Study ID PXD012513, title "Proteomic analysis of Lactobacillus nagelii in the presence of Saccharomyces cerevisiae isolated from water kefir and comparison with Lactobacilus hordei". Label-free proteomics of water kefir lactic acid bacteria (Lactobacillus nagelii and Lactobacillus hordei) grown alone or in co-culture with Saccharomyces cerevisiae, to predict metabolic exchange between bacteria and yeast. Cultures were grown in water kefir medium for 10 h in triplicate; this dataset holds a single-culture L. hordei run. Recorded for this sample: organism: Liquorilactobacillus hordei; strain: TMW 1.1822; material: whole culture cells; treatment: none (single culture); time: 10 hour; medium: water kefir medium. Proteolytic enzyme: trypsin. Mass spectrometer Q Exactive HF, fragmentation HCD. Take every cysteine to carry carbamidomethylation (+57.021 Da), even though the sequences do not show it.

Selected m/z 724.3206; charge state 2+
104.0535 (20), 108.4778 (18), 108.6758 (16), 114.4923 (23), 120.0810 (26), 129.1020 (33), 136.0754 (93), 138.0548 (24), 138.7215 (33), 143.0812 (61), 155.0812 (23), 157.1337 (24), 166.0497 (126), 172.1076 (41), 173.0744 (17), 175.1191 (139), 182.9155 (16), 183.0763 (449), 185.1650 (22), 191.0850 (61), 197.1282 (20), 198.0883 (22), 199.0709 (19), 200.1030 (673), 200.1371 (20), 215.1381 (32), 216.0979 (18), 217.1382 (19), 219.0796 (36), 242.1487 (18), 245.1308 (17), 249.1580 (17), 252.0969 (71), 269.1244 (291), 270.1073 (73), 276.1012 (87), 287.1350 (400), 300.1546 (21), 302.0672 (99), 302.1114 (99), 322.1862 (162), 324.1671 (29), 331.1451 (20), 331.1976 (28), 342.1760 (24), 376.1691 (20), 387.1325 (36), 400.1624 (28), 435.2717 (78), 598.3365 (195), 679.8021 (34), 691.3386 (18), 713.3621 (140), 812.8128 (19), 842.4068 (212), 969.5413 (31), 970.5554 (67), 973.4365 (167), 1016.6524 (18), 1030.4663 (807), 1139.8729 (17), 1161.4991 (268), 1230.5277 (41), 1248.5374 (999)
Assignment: AQSMGMEDYIFR (almost certain)
Modifications: none
Monoisotopic mass: 1446.6272 Da
Precursor mass error: -0.4 ppm
Bond coverage: 10 of 11
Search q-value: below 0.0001
Protein match: Transcription termination/antitermination protein NusG (nusG, A0A3Q8CCH1)
Position in protein: 30-41
Taxon: Liquorilactobacillus hordei
Observed mass: 1446.627 Da
Residues the ladder does not order: A1-Q2
Peak annotations: y10 at 1248.5374; y8 at 1030.4663; b2 at 200.1030; b2-NH3 at 183.0763; b3 at 287.1350; b3-H2O at 269.1244; y9 at 1161.4991; y6 at 842.4068; y4 at 598.3365; y7 at 973.4365; y2 at 322.1862; y5 at 713.3621; y1 at 175.1191; immonium Y at 136.0754; int. SMG at 276.1012; y3 at 435.2717; b3-NH3 at 270.1073; int. SM-CO at 191.0850; a2 at 172.1076; y10-H2O at 1230.5277; int. SM at 219.0796; y11-H2O^2 at 679.8021; b4-H2O at 400.1624; immonium F at 120.0810; int. QS-H2O at 198.0883; immonium M at 104.0535; int. QS at 216.0979